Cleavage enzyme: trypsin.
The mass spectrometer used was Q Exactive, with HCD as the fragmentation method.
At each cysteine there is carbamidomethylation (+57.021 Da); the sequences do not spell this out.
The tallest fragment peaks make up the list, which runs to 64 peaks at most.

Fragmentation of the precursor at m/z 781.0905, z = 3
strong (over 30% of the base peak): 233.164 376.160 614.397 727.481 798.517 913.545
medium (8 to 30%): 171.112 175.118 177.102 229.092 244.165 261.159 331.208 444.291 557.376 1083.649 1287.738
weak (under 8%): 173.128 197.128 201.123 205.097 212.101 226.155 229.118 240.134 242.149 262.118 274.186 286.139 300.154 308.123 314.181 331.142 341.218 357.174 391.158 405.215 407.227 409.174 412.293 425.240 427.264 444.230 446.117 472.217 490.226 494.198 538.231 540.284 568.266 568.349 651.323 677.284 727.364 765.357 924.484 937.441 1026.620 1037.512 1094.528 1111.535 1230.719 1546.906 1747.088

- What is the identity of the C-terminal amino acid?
  It is arginine (R).

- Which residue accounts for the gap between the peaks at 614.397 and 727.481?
  The gap comes to 113.084. The residue that fits is leucine or isoleucine (L/I), residue mass 113.084.

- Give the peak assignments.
  175.118 y1 +R; 274.186 y2 +V; 331.208 y3 +G; 444.291 y4 +L; 557.376 y5 +L; 614.397 y6 +G; 727.481 y7 +I; 798.517 y8 +A; 913.545 y9 +D; 1026.620 y10 +L; 1083.649 y11 +G; 1230.719 y12 +F; 1287.738 y13 +G; 261.159 b2 +FI; 405.215 b4 +SG; 1111.535 b11; 314.181 y3-NH3; 427.264 y4-NH3; 937.441 b9-H2O; 233.164 a2; 171.112 GL internal; 173.128 IS-CO internal; 177.102 GF-CO internal; 201.123 IS internal; 205.097 GF internal; 229.118 LD internal; 242.149 AIG internal; 262.118 GFG internal; 286.139 GLD internal; 300.154 LDA internal; 308.123 SGY internal; 341.218 GLLG internal; 357.174 GLDA internal

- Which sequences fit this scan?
  FISGYTQGTVGFGLDAIGLLGVR
Probability correct: 99%

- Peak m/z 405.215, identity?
  The ion observed at m/z 405.215 is b4. It represents the first 4 residues (FISG), charge 1+.

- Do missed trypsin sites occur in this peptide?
  Missed sites: 0.

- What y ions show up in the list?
  y1, y2, y3, y4, y5, y6, y7, y8, y9, y10, y11, y12 and y13.